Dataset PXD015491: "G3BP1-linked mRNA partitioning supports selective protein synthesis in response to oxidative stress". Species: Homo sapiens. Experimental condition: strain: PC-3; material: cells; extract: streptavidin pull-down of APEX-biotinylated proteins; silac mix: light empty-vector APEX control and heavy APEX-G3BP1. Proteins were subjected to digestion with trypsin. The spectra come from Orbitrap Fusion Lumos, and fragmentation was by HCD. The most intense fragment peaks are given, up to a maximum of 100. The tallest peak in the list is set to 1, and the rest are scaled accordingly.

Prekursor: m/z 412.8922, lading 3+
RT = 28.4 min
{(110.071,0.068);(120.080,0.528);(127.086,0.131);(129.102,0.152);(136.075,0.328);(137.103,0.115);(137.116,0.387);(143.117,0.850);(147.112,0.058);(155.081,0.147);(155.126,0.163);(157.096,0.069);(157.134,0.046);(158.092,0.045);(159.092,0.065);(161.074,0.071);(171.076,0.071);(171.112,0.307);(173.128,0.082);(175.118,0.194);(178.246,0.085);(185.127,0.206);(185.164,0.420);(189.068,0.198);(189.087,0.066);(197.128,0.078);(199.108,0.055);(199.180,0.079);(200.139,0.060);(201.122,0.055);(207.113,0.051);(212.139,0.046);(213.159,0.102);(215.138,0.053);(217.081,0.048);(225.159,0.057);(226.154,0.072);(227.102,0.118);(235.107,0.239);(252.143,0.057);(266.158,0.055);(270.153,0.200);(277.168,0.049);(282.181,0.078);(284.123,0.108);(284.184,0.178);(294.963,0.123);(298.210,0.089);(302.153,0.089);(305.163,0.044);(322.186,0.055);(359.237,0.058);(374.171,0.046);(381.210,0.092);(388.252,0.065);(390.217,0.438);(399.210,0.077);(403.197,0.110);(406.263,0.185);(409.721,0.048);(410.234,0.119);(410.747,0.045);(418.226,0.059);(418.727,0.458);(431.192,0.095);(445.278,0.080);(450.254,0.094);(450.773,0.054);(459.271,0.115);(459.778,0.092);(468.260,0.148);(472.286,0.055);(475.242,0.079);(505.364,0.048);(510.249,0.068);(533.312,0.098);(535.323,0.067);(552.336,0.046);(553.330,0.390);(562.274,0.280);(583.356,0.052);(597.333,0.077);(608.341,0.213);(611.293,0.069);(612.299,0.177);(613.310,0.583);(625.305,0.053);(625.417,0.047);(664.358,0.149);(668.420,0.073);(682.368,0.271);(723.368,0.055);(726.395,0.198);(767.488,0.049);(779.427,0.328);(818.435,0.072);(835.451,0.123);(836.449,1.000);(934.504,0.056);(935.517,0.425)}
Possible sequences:
1) MGIVGPEFK(+8)DK(+8): very strong
Mods: a heavy SILAC label on K9 and a heavy SILAC label on K11
Monoisotopic mass: 1235.6555 Da
Mass error: -0.6 ppm
Backbone bonds with an ion: 9 of 10
Protein: Plectin (PLEC, Q15149)
Protein positions: 4130-4140
Measured neutral mass: 1235.655 Da
Peak assignments:
* 155.13 = y1
* 270.15 = y2
* 406.26 = y3
* 553.33 = y4
* 277.17 = y4^2+
* 682.37 = y5
* 779.43 = y6
* 390.22 = y6^2+
* 836.45 = y7
* 418.73 = y7^2+
* 935.52 = y8
* 468.26 = y8^2+
* 189.07 = b2
* 302.15 = b3
* 137.12 = y1-H2O
* 252.14 = y2-H2O
* 388.25 = y3-H2O
* 535.32 = y4-H2O
* 664.36 = y5-H2O
* 381.21 = y6-H2O^2+
* 818.44 = y7-H2O
* 409.72 = y7-H2O^2+
* 161.07 = a2
* 284.12 = GPE internal
* 374.17 = PEF internal
* 399.21 = FK(+8)D internal
* 431.19 = GPEF internal
* 625.31 = PEFK(+8)D internal
* 120.08 = F immonium